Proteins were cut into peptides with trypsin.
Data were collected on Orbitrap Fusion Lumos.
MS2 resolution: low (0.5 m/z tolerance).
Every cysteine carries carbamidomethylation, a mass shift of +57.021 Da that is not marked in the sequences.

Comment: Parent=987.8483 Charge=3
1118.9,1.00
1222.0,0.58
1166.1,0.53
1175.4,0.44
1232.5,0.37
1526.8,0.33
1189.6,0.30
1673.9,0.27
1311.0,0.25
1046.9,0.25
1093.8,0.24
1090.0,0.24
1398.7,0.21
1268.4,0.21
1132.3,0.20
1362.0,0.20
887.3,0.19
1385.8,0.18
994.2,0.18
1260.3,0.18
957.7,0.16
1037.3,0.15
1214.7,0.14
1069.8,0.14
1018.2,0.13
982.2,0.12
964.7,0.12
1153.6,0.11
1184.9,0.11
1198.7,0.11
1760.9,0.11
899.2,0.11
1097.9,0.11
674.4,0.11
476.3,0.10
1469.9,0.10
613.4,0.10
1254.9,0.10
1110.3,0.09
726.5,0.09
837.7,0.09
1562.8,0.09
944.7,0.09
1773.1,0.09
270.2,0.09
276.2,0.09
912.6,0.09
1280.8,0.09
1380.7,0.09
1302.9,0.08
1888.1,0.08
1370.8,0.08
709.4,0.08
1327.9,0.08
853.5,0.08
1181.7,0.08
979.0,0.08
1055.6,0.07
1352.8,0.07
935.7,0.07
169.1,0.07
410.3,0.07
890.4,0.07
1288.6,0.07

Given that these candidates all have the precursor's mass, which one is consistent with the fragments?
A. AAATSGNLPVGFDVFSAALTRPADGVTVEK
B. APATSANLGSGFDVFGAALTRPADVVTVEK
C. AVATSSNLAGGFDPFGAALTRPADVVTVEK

B
A count of matched b and y ions gives 5 for A, 28 for B and 13 for C.

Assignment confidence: firm
Fragment matches: 169.1 (b2), 276.2 (y2), 410.3 (b5-18), 476.3 (y4), 613.4 (b7), 674.4 (y6), 726.5 (b8), 837.7 (y16^2), 853.5 (b10-17), 887.3 (y17^2), 935.7 (y18-18^2), 944.7 (y18^2), 957.7 (y9), 982.2 (precursor-18^3), 994.2 (b21-18^2), 1018.2 (y19^2), 1046.9 (y20^2), 1090.0 (y21^2), 1118.9 (y22^2), 1166.1 (y23-18^2), 1175.4 (y23^2), 1189.6 (b13), 1214.7 (y11), 1232.5 (y24^2), 1288.6 (b14), 1311.0 (y26^2), 1327.9 (y12), 1352.8 (y27-18^2), 1362.0 (y27^2), 1380.7 (y13-18), 1398.7 (y13), 1469.9 (y14), 1526.8 (y15), 1673.9 (y16), 1773.1 (y17), 1888.1 (y18)